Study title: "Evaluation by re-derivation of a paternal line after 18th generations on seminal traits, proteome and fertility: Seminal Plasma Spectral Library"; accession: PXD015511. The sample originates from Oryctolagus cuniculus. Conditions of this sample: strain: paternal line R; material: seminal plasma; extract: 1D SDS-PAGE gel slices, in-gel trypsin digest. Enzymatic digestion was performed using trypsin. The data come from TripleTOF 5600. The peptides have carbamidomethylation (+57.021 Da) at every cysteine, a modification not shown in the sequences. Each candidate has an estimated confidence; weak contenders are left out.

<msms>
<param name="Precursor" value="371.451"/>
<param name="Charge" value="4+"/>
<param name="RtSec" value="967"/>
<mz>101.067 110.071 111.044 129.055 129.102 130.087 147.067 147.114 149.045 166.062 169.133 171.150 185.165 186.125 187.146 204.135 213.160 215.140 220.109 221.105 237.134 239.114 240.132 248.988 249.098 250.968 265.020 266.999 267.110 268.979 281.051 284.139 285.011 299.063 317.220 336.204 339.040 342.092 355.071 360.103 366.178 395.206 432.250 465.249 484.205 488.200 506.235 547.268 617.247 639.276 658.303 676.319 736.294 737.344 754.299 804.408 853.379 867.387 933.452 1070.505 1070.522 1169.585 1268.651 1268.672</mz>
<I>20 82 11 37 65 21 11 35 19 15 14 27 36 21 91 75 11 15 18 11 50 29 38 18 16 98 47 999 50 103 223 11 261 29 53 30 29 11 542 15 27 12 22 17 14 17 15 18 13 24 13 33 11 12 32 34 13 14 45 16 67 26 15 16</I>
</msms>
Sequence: TLVVHEKEDDLGK (very strong)
PTMs: none; Molecular formula: C64H107N17O23; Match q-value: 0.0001; Taxon: Oryctolagus cuniculus; Observed mass: 1481.775 Da; Order not fixed by the main ion series: T1-L2
Peak identities: 187.146 (a2) | 110.071 (immonium H) | 204.135 (y2) | 129.102 (y1-H2O) | 317.220 (y3) | 933.452 (y8) | 147.114 (y1) | 804.408 (y7) | 676.319 (y6) | 1169.585 (y10) | 432.250 (y4) | 130.087 (y1-NH3) | 186.125 (y2-H2O) | 547.268 (y5) | 1070.505 (y9) | 1268.651 (y11) | 215.140 (b2) | 658.303 (y6-H2O)